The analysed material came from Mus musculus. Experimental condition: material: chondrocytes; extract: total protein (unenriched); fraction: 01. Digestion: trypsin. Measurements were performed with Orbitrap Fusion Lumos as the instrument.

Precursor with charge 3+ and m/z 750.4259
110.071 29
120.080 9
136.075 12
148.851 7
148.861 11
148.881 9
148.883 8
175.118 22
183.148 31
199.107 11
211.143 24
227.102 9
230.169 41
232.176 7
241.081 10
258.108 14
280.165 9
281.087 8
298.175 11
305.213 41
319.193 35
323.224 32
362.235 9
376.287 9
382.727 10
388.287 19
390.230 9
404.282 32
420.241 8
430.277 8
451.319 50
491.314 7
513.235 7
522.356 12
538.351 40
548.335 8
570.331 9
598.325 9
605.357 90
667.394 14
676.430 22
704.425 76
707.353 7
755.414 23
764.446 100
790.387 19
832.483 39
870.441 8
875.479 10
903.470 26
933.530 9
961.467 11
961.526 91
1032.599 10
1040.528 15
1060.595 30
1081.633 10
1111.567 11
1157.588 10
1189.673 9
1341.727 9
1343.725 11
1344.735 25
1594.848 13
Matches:
1. [TMTpro]-VSGGVQEVPLSQPESK[TMTpro] [0.99]
Precursor mass error: -0.1 ppm | Share of listed intensity explained: 60% | Backbone bonds with an ion: 12 of 15 | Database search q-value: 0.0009 | Residues whose order the peaks leave open: P9-Q12
Peaks accounted for: 183.148: int(PL-CO), 199.107: int(PE-CO), 211.143: int(PL), 227.102: int(PE), 258.108: int(QE), 280.165: int(PLS-H2O), 298.175: int(PLS), 305.213: cleaved tag, 376.287: a1, 382.727: y4^2, 404.282: b1, 451.319: y1, 491.314: b2, 538.351: y2, 548.335: b3, 605.357: b4, 667.394: y3, 676.430: a5, 704.425: b5, 764.446: y4, 832.483: b6, 875.479: y5-NH3, 933.530: a7, 961.526: b7, 1032.599: a8, 1060.595: b8, 1189.673: y8